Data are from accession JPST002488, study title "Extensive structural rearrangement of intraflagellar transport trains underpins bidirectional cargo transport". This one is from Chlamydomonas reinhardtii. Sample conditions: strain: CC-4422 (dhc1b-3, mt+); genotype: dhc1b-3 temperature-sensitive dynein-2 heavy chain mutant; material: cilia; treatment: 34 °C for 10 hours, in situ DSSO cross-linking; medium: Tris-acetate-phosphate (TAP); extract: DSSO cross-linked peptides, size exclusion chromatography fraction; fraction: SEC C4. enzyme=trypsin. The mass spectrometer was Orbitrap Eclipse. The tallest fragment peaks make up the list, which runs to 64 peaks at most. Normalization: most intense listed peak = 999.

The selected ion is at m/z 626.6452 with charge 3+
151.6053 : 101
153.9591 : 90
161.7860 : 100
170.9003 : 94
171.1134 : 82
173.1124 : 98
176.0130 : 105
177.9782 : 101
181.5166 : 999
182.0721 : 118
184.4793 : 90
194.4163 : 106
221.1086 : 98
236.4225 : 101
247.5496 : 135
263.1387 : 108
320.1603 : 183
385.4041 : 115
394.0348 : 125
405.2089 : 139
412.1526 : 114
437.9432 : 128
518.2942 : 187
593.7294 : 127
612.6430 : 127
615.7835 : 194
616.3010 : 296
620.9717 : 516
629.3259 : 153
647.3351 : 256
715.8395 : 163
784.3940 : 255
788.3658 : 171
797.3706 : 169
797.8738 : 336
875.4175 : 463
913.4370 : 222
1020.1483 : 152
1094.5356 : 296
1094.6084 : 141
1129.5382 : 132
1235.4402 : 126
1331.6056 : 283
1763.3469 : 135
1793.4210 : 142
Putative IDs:
- KGVYVTSTEEHELNGSK, probability 0.99
Error: -1.5 ppm | Intensity explained: 48% | Cleavages seen: 10 of 16 | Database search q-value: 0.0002 | Protein's organism: Chlamydomonas reinhardtii
Annotation: 620.9717 [parent-NH3^3] | 875.4175 [y16^2] | 1094.5356 [b10] | 616.3010 [b11^2] | 1331.6056 [y12] | 647.3351 [y6] | 784.3940 [y7] | 913.4370 [y8] | 615.7835 [y11^2] | 518.2942 [y5] | 320.1603 [internal GVY] | 788.3658 [y14-H2O^2] | 797.3706 [y14^2] | 715.8395 [y13^2] | 629.3259 [y6-H2O] | 405.2089 [y4] | 263.1387 [internal VY]